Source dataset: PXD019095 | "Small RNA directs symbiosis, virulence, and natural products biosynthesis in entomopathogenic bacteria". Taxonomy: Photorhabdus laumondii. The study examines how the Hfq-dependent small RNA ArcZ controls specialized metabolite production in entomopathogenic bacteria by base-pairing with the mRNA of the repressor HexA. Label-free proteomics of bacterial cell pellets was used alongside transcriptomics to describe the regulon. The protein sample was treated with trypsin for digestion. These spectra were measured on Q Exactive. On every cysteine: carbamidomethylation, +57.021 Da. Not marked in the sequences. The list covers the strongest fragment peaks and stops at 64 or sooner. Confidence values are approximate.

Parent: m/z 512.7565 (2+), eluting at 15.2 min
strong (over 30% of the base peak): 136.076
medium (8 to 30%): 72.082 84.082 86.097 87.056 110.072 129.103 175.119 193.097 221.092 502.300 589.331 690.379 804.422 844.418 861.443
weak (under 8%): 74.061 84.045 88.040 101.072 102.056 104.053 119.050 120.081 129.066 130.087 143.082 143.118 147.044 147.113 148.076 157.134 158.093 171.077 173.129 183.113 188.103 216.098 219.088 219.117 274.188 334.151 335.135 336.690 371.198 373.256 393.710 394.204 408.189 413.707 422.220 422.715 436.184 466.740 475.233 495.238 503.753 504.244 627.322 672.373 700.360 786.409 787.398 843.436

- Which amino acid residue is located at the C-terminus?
  R, arginine.

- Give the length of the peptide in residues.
  Length: 9 residues.

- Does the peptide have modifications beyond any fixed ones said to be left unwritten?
  None to report.

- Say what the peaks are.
  136.076 imm Y, 861.443 y8, 589.331 y5, 221.092 b2, 690.379 y6, 804.422 y7, 175.119 y1, 844.418 y8-NH3, 72.082 imm V, 87.056 imm N, 193.097 a2, 502.300 y4, 393.710 y7-H2O^2, 335.135 b3, 373.256 y3, 274.188 y2, 787.398 y7-NH3, 504.244 p-NH3^2, 216.098 internal NT, 84.045 imm E-H2O, 394.204 y7-NH3^2, 843.436 y8-H2O, 422.220 y8-H2O^2, 74.061 imm T, 188.103 internal NT-CO, 503.753 p-H2O^2, 102.056 imm E, 422.715 y8-NH3^2, 786.409 y7-H2O, 336.690 y6-H2O^2, 672.373 y6-H2O, 408.189 a4, 158.093 y1-NH3, 436.184 b4

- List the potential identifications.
  YGNTSEVVR (0.99)

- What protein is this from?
  Antitoxin ParD (GPY51_14715, A0A6L9JQI9), residues 26 to 34.

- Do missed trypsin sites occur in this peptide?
  None.

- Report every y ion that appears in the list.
  y1, y2, y3, y4, y5, y6, y7 and y8.